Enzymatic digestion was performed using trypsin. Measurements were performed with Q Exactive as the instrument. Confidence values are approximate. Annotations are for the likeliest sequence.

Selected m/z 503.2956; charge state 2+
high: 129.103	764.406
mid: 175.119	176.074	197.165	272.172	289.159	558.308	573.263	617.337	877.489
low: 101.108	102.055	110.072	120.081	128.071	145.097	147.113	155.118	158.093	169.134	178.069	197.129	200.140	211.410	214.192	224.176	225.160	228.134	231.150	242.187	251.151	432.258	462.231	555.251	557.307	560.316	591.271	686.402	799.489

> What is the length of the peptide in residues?
It has 10 residues.

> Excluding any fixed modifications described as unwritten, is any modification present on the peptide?
No modifications to list.

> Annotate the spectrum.
764.406 y8 | 617.337 y7 | 877.489 y9 | 175.119 y1 | 560.316 y6 | 120.081 immonium F | 242.187 b2 | 224.176 b2-H2O | 557.307 b6-NH3 | 101.108 a1 | 158.093 y1-NH3 | 214.192 a2 | 225.160 b2-NH3 | 432.258 y4

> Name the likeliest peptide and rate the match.
KIFGGALGSR
Chance of being right: 99%

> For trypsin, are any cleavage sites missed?
Yes: after K1 (1 in all).

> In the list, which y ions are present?
y1, y4, y6, y7, y8 and y9.